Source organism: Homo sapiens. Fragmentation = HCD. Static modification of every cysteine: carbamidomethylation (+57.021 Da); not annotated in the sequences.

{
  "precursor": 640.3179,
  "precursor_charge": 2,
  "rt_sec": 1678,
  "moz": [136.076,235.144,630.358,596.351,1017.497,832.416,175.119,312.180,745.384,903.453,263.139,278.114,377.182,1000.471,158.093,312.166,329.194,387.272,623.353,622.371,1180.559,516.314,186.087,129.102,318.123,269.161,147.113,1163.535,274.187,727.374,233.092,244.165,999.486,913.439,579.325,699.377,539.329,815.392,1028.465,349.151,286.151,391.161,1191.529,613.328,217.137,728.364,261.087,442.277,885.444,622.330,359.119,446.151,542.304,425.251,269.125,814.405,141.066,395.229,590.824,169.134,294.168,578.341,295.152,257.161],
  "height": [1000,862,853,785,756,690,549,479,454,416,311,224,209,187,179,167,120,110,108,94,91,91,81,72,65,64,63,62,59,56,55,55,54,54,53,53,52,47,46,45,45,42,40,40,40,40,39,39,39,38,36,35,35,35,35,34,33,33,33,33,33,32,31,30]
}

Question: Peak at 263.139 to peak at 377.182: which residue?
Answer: It works out to 114.043, which fits asparagine (N) (residue mass 114.043).

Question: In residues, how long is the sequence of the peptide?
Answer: 11 residues.

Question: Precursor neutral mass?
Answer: Computed: 1278.621 Da. Method: (m/z − 1.00728) × 2.

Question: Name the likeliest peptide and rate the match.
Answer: VYNASN[Deamidated]NELVR (prob. 0.99)

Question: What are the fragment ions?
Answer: 136.076 Imm-Y; 235.144 a2; 630.358 y5; 1017.497 y9; 832.416 y7; 175.119 y1; 745.384 y6; 903.453 y8; 263.139 b2; 278.114 internal YN; 377.182 b3; 1000.471 y9-NH3; 158.093 y1-NH3; 387.272 y3; 1180.559 y10; 516.314 y4; 186.087 internal NA; 1163.535 y10-NH3; 274.187 y2; 727.374 y6-H2O; 999.486 y9-H2O; 815.392 y7-NH3; 349.151 internal YNA; 613.328 y5-NH3; 728.364 y6-NH3; 885.444 y8-H2O; 359.119 internal N[Deamidated]NE; 446.151 internal SN[Deamidated]NE; 814.405 y7-H2O; 257.161 y2-NH3

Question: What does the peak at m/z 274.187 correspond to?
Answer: m/z: 274.187 | Ion: y2 | Description: the last 2 residues (VR), charge 1+